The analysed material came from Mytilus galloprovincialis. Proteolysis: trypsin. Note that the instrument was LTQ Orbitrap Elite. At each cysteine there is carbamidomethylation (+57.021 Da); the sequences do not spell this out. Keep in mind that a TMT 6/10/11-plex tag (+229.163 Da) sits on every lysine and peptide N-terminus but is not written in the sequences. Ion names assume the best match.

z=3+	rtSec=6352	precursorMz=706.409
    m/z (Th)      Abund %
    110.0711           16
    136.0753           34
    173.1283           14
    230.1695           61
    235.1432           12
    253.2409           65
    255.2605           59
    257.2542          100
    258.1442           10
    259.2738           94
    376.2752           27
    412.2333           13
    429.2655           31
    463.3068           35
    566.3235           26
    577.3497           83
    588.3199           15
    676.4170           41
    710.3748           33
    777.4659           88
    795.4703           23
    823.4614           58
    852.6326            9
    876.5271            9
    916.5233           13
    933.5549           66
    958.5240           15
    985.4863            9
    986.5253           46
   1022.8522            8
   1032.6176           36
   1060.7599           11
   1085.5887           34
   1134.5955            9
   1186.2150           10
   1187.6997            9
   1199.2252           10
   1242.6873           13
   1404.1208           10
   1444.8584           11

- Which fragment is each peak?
  376.2752 is y(1)+ +K, 463.3068 is y(2)+ +S, 577.3497 is y(3)+ +N, 676.4170 is y(4)+ +V, 777.4659 is y(5)+ +T, 876.5271 is y(6)+ +V, 933.5549 is y(7)+ +G, 1032.6176 is y(8)+ +V, 429.2655 is b(2)+ +AQ, 566.3235 is b(3)+ +H, 710.3748 is b(5)+ +SG, 823.4614 is b(6)+ +L, 412.2333 is b(6)++, 986.5253 is b(7)+ +Y, 1085.5887 is b(8)+ +V, 916.5233 is y(7)-NH3+, 795.4703 is a(6)+, 958.5240 is a(7)+, 258.1442 is int(SGL), 110.0711 is immonium H, 136.0753 is immonium Y, 230.1695 is tag ion

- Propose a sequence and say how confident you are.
  AQHSGLYVVGVTVNSK - very strong

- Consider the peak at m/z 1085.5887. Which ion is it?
  m/z 1085.5887 is assigned as b(8)+, that is, the first 8 residues (AQHSGLYV), charge 1+.

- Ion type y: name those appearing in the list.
  y1, y2, y3, y4, y5, y6, y7 and y8.

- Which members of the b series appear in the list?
  b2, b3, b5, b6, b7 and b8.